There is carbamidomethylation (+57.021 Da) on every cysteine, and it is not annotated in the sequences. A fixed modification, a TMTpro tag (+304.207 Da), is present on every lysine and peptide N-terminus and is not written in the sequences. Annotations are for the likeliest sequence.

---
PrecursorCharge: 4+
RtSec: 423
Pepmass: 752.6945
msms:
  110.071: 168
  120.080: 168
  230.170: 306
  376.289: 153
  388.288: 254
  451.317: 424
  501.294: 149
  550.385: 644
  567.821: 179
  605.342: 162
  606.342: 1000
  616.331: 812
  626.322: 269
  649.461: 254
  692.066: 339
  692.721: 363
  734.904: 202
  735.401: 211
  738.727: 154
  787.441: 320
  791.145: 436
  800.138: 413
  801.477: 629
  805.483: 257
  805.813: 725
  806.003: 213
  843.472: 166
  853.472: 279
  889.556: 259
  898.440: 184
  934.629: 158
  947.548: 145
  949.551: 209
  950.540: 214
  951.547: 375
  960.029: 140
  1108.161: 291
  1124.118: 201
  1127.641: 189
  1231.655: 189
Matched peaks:
ion	m/z
y1 +K	451.317
y2 +V	550.385
y3 +V	649.461
y6 +ATL	934.629
y17^3	801.477
b3 +VSD	606.342
b9	1231.655
b9^2	616.331
a1	376.289
Best candidate: VSDIRPGSDPTKPDATLVVK (90%)
Modifications: only the fixed ones
Mass error: -1.5 ppm
Share of listed intensity explained: 35%
Bonds covered: 6 of 19
Organism: Homo sapiens
Observed mass: 3006.749 Da
Residues whose order the peaks leave open: V1-D3, I4-D9, P10-D14, A15-L17

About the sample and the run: The sample analysed here came from Homo sapiens. Experimental condition: run type: fraction series; material: spinal cord tissue; extract: high-pH reversed-phase peptide fraction; fraction: 06. The peptides come from proteins digested with trypsin. Tandem mass spectra were obtained on Orbitrap Astral by means of HCD fragmentation.